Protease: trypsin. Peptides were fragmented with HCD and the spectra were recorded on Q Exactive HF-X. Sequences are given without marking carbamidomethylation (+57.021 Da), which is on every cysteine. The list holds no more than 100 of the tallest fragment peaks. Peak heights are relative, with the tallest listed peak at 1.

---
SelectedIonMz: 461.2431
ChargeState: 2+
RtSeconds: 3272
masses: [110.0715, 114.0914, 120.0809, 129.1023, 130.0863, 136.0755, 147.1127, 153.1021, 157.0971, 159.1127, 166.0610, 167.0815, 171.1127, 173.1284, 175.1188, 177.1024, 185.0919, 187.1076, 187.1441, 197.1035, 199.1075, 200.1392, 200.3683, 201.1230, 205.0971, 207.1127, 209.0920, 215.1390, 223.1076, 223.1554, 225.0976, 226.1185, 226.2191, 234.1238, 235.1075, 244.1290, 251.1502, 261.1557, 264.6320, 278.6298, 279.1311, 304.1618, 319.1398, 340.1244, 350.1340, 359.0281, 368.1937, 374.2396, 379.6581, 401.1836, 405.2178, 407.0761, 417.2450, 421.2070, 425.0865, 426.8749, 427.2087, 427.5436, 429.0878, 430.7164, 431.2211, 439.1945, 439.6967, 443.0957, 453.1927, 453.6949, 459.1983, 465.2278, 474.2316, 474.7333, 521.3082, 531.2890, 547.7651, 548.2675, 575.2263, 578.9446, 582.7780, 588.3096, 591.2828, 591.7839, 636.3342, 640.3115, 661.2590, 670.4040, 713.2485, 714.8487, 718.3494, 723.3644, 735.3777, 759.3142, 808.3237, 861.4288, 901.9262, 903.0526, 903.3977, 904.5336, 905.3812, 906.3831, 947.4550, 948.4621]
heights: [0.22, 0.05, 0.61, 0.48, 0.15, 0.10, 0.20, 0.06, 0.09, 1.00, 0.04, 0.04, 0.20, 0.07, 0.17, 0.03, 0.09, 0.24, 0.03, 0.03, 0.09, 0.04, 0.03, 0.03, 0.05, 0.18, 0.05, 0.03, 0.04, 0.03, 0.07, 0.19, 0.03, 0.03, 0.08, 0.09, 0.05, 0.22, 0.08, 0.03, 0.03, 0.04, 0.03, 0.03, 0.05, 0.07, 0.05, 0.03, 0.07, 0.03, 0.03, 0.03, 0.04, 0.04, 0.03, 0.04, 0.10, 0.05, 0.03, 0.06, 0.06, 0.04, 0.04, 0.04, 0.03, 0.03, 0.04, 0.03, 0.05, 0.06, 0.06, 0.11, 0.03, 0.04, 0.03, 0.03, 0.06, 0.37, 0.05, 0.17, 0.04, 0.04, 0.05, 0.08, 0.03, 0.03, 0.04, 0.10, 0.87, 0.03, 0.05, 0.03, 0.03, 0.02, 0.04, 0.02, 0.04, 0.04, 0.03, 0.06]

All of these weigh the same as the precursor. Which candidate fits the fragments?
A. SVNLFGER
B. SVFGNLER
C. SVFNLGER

B = SVFGNLER. How many b and y ions does each candidate match? 5 for A, 8 for B and 6 for C.

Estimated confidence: 99%
Ion assignments: 175.1188 y1, 304.1618 y2, 417.2450 y3, 531.2890 y4, 588.3096 y5, 735.3777 y6, 368.1937 y6++, 187.1076 b2, 718.3494 y6-NH3, 159.1127 a2, 319.1398 internal FGN, 120.0809 immonium F
Another precursor seems to contribute: TPSFSHSDFLNK (3+), giving 147.1127 y1, 199.1075 b2, 261.1557 y2, 374.2396 y3, 521.3082 y4, 636.3342 y5, 723.3644 y6, 947.4550 y8